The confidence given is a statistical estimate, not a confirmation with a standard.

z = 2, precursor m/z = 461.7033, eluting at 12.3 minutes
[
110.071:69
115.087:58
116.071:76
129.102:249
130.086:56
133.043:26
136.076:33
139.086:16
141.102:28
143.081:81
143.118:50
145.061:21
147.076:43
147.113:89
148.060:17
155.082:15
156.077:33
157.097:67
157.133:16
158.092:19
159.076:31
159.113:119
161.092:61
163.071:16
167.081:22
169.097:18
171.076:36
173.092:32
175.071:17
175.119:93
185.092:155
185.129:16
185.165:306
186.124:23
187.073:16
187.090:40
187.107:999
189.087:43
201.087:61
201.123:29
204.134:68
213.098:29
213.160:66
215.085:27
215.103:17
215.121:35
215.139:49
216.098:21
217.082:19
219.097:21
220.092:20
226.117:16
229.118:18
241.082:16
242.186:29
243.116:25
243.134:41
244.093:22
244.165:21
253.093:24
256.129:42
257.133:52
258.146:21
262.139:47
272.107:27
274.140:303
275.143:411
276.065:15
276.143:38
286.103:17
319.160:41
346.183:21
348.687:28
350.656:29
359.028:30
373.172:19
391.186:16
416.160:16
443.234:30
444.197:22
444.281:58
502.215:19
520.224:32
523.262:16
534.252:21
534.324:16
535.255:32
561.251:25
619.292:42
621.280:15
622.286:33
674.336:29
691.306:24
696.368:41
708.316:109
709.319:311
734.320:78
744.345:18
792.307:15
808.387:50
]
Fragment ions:
147.113 → y1
262.139 → y2
391.186 → y3
520.224 → y4
619.292 → y5
734.320 → y6
189.087 → b2
129.102 → y1-H2O
130.086 → y1-NH3
373.172 → y3-H2O
502.215 → y4-H2O
171.076 → b2-H2O
286.103 → b3-H2O
161.092 → a2
Sequence: STDVEEDK (90%)
Formula: C36H59N9O19
Theoretical neutral mass: 921.3927 Da
Mass error: -0.7 ppm
Bonds covered: 6 of 7
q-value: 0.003
Taxon: Bos taurus
Observed mass: 921.392 Da
Termini: one end was not made by the enzyme
Stretches of unproven order: S1-T2

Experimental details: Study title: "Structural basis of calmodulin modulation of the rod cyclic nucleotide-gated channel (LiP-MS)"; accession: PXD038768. This one is from Bos taurus. The sample: material: rod outer segment membranes. The protein sample was treated with trypsin for digestion. Spectra were recorded on Orbitrap Exploris 480 using HCD fragmentation.